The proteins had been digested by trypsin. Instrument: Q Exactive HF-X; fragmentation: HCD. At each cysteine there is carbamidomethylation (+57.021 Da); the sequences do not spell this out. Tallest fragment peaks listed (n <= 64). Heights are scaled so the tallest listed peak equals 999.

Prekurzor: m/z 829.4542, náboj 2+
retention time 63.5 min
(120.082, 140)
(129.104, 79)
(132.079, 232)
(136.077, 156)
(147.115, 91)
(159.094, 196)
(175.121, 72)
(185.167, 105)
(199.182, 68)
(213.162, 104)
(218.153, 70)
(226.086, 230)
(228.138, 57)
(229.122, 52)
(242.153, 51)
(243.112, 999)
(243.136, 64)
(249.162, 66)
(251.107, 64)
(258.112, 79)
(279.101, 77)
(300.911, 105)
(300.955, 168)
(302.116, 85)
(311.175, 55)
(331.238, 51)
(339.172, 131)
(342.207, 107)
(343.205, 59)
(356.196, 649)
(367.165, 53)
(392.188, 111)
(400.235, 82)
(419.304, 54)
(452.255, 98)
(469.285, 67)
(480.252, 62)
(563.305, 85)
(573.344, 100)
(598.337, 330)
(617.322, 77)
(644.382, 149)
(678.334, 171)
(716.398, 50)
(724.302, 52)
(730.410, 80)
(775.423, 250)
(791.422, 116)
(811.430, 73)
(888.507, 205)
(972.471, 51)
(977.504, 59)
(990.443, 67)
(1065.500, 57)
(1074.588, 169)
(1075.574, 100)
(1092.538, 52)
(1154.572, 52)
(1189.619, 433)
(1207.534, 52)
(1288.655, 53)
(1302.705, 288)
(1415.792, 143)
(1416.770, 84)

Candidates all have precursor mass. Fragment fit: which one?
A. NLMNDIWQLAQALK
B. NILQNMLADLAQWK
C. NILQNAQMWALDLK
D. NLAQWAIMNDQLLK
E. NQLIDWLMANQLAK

Answer: E
The number of matched b and y ions is 3 for A, 5 for B, 5 for C, 3 for D and 14 for E.

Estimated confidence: almost certain
Fragment annotation: {"y1-H2O": 129.104, "y1": 147.115, "immonium W": 159.094, "y2": 218.153, "b2-NH3": 226.086, "ID internal": 229.122, "QL internal": 242.153, "b2": 243.112, "DW internal": 302.116, "y3": 331.238, "b3-NH3": 339.172, "LID internal": 342.207, "b3": 356.196, "b4-NH3": 452.255, "b4": 469.285, "y5": 573.344, "y6": 644.382, "y7": 775.423, "y8": 888.507, "y9": 1074.588, "y10": 1189.619, "y11": 1302.705, "y12": 1415.792}